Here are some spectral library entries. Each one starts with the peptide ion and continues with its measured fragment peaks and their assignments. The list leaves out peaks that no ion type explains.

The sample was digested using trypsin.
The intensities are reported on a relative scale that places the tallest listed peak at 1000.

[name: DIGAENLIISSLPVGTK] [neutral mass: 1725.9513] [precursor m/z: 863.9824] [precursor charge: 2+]
mz	Int.	Annotation
201.120	311	a2
286.141	276	b3
305.185	165	y3
357.176	184	b4
501.304	894	y5
583.238	120	b6-NH3
600.270	120	b6
713.342	450	b7
788.451	571	y8
901.535	1000	y9
1014.626	725	y10
1127.707	176	y11
1241.744	192	y12
1370.783	182	y13
//
Posterior probability: 0.99

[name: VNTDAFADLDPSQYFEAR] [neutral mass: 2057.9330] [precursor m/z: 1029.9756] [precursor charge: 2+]
mz	Int.	Annotation
120.080	42	imm F
197.091	18	b2-NH3
214.119	86	b2
219.113	23	int. AF
246.156	50	y2
288.118	44	int. TDA
315.168	26	b3
331.124	37	int. NTD
334.139	42	int. DAF
375.202	30	y3
402.161	75	int. NTDA
430.195	35	b4
501.230	41	b5
522.266	42	y4
648.300	36	b6
685.329	66	y5
719.333	24	b7
883.386	31	y7-NH3
997.473	1000	y8
1112.500	257	y9
1225.586	194	y10
1340.612	247	y11
1411.650	279	y12
1558.720	155	y13
//
Posterior probability: 0.99

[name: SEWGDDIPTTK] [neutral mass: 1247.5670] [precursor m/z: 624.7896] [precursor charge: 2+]
mz	Int.	Annotation
159.091	974	imm W
189.087	466	a2
217.085	267	b2
231.134	55	y2-NH3
248.160	133	y2
288.084	47	int. GDD
349.209	62	y3
446.262	1000	y4
474.160	70	int. WGDD
674.374	119	y6
789.401	172	y7
828.412	56	y8-H2O
846.420	691	y8
1015.477	174	y9-NH3
1032.501	364	y9
//
Posterior probability: 0.99

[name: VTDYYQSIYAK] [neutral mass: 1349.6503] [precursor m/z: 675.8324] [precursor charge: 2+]
mz	Int.	Annotation
129.102	1000	y1-H2O
136.076	243	imm Y
147.114	139	y1
183.115	62	b2-H2O
201.125	152	b2
218.150	72	y2
298.140	98	b3-H2O
316.151	97	b3
381.211	142	y3
492.248	22	int. YQSI
581.330	150	y5
709.394	154	y6
872.451	275	y7
1035.515	156	y8
1150.541	247	y9
1251.589	130	y10
//
Posterior probability: 0.99